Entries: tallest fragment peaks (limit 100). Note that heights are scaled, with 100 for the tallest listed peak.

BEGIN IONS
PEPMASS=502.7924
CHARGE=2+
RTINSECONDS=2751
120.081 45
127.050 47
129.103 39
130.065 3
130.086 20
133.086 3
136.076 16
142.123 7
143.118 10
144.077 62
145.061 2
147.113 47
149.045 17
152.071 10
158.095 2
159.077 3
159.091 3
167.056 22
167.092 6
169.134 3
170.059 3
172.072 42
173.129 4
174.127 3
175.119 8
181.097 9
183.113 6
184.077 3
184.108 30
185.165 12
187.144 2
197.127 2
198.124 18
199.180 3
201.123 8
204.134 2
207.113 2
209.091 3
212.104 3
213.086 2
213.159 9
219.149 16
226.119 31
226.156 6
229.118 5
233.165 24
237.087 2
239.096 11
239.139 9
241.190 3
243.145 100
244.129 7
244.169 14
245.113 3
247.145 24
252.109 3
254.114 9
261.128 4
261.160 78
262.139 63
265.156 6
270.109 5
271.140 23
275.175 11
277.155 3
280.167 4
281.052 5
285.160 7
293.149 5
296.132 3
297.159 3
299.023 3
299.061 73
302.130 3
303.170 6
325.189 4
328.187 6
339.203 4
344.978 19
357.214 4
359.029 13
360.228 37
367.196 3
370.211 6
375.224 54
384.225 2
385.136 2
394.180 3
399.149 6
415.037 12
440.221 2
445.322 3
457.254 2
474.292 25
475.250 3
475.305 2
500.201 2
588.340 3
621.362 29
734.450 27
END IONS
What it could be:
  (+57.02)-NVIFVIDK	fairly confident, 90%
Calculated monoisotopic mass: 1003.5702 Da; Error: +0.0 ppm; Explained intensity: 59%; Species: Bos taurus; Observed mass: 1003.570 Da; Order not shown by the fragments: none
Peak assignments: 120.081 [imm. F]; 129.103 [y(1)-H2O]; 130.086 [y(1)-NH3]; 144.077 [a(1)]; 147.113 [y(1)]; 172.072 [b(1)]; 185.165 [internal VI-CO]; 201.123 [internal ID-CO]; 213.159 [internal VI]; 219.149 [internal FV-CO]; 229.118 [internal ID]; 233.165 [internal IF-CO]; 243.145 [a(2)]; 244.129 [y(2)-H2O]; 245.113 [y(2)-NH3]; 247.145 [internal FV]; 254.114 [b(2)-NH3]; 261.160 [internal IF]; 262.139 [y(2)]; 271.140 [b(2)]; 328.187 [internal VID]; 357.214 [y(3)-H2O]; 360.228 [internal VIF]; 367.196 [b(3)-NH3]; 375.224 [y(3)]; 384.225 [b(3)]; 474.292 [y(4)]; 621.362 [y(5)]; 734.450 [y(6)]

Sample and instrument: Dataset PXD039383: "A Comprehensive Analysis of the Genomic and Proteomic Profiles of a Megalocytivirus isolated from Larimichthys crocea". The specimen is from Megalocytivirus sp. Conditions of this sample: strain: FD201807; material: supernatant of virus-infected cells; genome: OQ475017. Digested with trypsin. The mass spectrometer used was Q Exactive HF, with HCD as the fragmentation method.